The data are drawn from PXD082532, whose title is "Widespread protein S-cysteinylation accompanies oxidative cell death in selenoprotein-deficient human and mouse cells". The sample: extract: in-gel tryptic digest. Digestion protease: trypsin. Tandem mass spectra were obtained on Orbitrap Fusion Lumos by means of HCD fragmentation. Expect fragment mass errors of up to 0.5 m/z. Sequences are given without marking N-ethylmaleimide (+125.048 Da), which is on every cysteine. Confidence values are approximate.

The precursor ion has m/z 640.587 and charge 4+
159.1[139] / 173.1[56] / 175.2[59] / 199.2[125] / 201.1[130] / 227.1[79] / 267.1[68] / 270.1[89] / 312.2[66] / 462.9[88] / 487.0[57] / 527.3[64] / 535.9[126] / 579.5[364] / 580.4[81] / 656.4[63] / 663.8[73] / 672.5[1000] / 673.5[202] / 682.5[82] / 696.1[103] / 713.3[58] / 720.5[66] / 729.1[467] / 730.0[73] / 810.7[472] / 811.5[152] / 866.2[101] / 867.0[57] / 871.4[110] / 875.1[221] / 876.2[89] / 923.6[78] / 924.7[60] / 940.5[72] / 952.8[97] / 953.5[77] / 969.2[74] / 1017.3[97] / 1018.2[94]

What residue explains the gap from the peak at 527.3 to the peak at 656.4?
Observed difference: 129.1. Matching residue: glutamate (E). Residue mass: 129.0.

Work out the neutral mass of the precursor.
(m/z − 1.00728) × 4 = 2558.319 Da.

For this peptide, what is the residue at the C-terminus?
Arginine, i.e. R.

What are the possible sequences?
{"ILNWEGVQYLWSFVLENHRR": 0.99}

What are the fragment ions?
672.5 is y10++, 810.7 is y12++, 729.1 is y11++, 579.5 is y9++, 159.1 is immonium W, 535.9 is y8++, 199.2 is a2, 952.8 is y15++, 1017.3 is y16++, 227.1 is b2, 940.5 is b8, 527.3 is b4, 656.4 is b5, 175.2 is y1, 713.3 is b6

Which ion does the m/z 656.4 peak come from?
That's b5 at m/z 656.4, in other words the first 5 residues (ILNWE), charge 1+.

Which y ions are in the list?
y1, y8, y9, y10, y11, y12, y15 and y16.

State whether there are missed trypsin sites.
1 found, after R19.

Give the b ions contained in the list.
b2, b4, b5, b6 and b8.